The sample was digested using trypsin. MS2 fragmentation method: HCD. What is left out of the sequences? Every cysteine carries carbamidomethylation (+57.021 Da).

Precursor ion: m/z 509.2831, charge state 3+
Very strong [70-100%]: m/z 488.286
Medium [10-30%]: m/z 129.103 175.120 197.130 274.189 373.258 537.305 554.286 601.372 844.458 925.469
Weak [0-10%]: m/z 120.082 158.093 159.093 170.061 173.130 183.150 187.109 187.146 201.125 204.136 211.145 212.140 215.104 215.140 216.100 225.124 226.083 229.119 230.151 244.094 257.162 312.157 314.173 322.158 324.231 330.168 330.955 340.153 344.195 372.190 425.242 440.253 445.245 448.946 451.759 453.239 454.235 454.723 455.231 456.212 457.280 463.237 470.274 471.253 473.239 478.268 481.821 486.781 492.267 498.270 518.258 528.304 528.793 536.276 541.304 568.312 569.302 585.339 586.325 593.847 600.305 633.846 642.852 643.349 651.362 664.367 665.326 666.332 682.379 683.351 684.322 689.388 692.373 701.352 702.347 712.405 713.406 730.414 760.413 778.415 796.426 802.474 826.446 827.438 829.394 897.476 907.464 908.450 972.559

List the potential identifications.
1) (pyro)-QLDLTKNEIDVVR (prob. 0.99)

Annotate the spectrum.
ion	m/z
y1-NH3	158.09
y1	175.12
int. DV-CO	187.11
int. LT-CO	187.15
a2	197.13
int. LD-CO	201.13
int. TK-H2O	212.14
int. DV	215.10
int. LT	215.14
int. NE-CO	216.10
b2	225.12
int. NE-H2O	226.08
int. LD	229.12
int. TK	230.15
int. NE	244.09
y2-NH3	257.16
y2	274.19
a3	312.16
int. DVV	314.17
int. DLT	330.17
b3	340.15
int. TKN	344.20
int. KNE	372.19
y3	373.26
a4	425.24
b4	453.24
b8-H2O 2+	454.24
b8-NH3 2+	454.72
int. LTKN	457.28
b8 2+	463.24
y4-H2O	470.27
int. TKNE	473.24
y8-NH3 2+	478.27
y8 2+	486.78
y4	488.29
y9-H2O 2+	528.30
y9-NH3 2+	528.79
b5-H2O	536.28
y9 2+	537.31
b5	554.29
y10-NH3 2+	585.34
y10 2+	593.85
y5	601.37
y11-NH3 2+	642.85
y11-NH3 2+ 13C	643.35
y11 2+	651.36
b6-H2O	664.37
b6	682.38
y6-H2O	712.41
y6	730.41
b7-H2O	778.42
b7	796.43
y7-H2O	826.45
y7-NH3	827.44
y7	844.46
a8	897.48
b8-H2O	907.46
b8-NH3	908.45
b8	925.47
y8	972.56

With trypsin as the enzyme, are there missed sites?
The enzyme failed to cut after K6, giving a count of 1.

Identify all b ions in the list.
b2, b3, b4, b5, b6, b7 and b8.